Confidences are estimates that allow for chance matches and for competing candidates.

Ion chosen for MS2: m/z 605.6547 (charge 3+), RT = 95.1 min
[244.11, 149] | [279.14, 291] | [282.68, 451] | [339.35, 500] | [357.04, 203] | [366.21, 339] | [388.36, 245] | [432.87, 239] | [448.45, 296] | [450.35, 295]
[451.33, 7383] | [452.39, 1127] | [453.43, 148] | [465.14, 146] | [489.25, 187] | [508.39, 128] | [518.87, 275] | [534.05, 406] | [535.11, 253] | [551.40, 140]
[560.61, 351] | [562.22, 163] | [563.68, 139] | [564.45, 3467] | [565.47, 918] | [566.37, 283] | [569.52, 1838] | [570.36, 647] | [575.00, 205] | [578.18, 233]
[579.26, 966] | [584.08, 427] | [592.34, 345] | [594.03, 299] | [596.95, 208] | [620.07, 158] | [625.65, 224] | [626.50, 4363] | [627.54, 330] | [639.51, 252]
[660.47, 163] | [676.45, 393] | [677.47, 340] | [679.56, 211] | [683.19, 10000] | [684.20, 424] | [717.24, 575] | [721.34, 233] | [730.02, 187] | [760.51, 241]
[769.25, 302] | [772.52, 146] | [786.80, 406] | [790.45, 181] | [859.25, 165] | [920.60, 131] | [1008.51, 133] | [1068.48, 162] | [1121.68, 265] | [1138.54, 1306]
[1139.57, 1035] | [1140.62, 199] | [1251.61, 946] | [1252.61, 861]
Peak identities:
b12++: 683.19
y1: 451.33
b11++: 626.50
y2: 564.45
b10++: 569.52
b10: 1138.54
y1 iso1: 452.39
b10 iso1: 1139.57
y7++: 579.26
b11: 1251.61
y2 iso1: 565.47
b11 iso1: 1252.61
y5++: 448.45
b2: 244.11
Best match: NEIGDEDFFAILK(tmtpro), 99%
Monoisotopic mass: 1813.9423 Da
Cleavages seen: 6 of 12
Source protein: Aminopeptidase N (DEJ46_06865, A0A5P2APP7)
Taxon: Streptomyces venezuelae
Measured neutral mass: 1813.942 Da

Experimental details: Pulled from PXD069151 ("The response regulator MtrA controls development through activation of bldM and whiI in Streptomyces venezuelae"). Origin (species): Streptomyces venezuelae. The study asks how the response regulator MtrA controls development in Streptomyces venezuelae, whose deletion mutant is bald on R2YE but sporulates on MYM agar. Wild-type and mtrA deletion strains were grown on MYM or R2YE (without glucose) agar and compared by TMT-multiplexed proteomics. The sample: strain: NRRL B-65442; material: mycelium from agar colonies; time: 5 days; mixed channels: wild type and mtrA deletion, each on MYM agar and R2YE agar; genome: NZ_CP018074.1. Digestion of the proteins employed trypsin. Note that the data were acquired on Orbitrap Eclipse with CID fragmentation. The fragment scans are low resolution (about ±0.5 m/z).